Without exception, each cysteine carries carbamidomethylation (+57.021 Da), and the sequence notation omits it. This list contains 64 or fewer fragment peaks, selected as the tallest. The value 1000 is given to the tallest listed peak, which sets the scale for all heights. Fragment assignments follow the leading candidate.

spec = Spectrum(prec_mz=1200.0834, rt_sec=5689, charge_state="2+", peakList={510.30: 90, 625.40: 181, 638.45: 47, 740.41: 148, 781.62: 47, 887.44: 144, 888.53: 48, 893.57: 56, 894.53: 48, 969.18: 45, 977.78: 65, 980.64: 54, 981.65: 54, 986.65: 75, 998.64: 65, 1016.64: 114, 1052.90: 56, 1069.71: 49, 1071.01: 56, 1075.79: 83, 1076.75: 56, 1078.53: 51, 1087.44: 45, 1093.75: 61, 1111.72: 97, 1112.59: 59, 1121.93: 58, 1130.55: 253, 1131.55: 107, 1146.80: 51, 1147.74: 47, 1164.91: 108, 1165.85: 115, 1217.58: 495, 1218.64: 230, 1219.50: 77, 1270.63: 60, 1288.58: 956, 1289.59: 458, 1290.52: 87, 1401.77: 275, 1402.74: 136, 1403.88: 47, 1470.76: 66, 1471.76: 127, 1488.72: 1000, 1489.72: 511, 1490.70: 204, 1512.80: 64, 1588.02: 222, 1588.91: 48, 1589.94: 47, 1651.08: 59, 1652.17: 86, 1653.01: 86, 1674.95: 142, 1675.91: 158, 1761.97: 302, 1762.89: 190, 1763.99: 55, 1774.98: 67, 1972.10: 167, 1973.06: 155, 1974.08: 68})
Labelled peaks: {"510.30": "y4", "625.40": "y5 +D", "740.41": "y6 +D", "887.44": "y7 +F", "1016.64": "y8 +E", "1130.55": "y9 +N", "1217.58": "y10 +S", "1288.58": "y11 +A", "1401.77": "y12 +L", "1488.72": "y13 +S", "1588.02": "y14 +V", "1674.95": "y15 +S", "1761.97": "y16 +S", "1972.10": "y18 +PI", "986.65": "y18++", "638.45": "b6", "998.64": "b10", "1111.72": "b11 +L", "1512.80": "b15", "1774.98": "b17 +FD", "1270.63": "y11-H2O", "1470.76": "y13-H2O", "1471.76": "y13-NH3", "893.57": "b9-H2O", "980.64": "b10-H2O", "1093.75": "b11-H2O", "1164.91": "b12-H2O", "1165.85": "b12-NH3", "888.53": "y7 iso1", "1131.55": "y9 iso1", "1218.64": "y10 iso1", "1289.59": "y11 iso1", "1402.74": "y12 iso1", "1489.72": "y13 iso1", "1588.91": "y14 iso1", "1675.91": "y15 iso1", "1762.89": "y16 iso1", "1973.06": "y18 iso1"}
Proposed sequence: LINSPISSVSLASNEFDDFSEK (0.99)
Modifications: none | Monoisotopic mass: 2398.1540 Da | Precursor error: -0.7 ppm | Backbone bonds with an ion: 14 of 21 | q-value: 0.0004 | Protein match: ABC transporter ATP binding protein (mhp611, Q5ZZU6) | Location: 66-87 | Order taken from the database: L1-S4, P5-I6, F19-K22

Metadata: The study covers Mesomycoplasma hyopneumoniae 232 and Mycoplasma feriruminatoris. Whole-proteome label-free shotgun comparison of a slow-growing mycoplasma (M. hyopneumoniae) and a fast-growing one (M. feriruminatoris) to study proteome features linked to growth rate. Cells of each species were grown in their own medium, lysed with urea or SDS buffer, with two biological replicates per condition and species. Proteins were proteolysed with trypsin. Acquisition: CID on LTQ Orbitrap Velos. MS2 resolution: low (0.5 m/z tolerance).